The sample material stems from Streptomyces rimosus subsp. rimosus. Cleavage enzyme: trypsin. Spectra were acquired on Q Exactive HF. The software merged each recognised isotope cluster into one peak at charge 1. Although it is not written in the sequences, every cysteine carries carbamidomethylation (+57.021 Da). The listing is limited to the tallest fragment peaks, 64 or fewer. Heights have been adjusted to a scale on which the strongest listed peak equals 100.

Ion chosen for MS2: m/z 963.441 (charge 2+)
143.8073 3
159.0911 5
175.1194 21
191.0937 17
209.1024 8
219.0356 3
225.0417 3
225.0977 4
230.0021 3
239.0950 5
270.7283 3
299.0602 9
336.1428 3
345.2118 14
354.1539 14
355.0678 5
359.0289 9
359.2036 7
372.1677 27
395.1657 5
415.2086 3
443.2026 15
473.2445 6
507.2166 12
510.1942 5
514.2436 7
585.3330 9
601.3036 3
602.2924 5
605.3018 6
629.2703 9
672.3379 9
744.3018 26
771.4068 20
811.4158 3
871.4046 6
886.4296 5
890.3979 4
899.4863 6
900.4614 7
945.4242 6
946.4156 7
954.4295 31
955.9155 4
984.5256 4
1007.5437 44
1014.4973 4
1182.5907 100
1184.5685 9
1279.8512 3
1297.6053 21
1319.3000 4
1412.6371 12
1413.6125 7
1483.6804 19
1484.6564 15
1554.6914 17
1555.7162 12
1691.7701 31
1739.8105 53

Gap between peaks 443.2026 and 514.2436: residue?
Difference 71.0410, in line with alanine (A) (residue mass 71.0371).

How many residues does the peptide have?
18 residues.

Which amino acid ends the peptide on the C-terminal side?
Arginine, written R.

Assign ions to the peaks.
y11: 1182.5907
y16: 1691.7701
precursor-18^2+: 954.4295
b3: 372.1677
b7: 744.3018
y1: 175.1194
y12: 1297.6053
y7: 771.4068
y14: 1483.6804
y15: 1554.6914
b4: 443.2026
b3-18: 354.1539
y13: 1412.6371
y6: 672.3379
b6: 629.2703
HA internal: 209.1024
b5: 514.2436
y3: 359.2036
y4: 473.2445
y8: 886.4296
HAAD internal: 395.1657
SH internal: 225.0977
y9: 1014.4973
y5: 601.3036
a4: 415.2086

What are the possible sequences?
FSHAADDPAQDVAQNPSR [99%]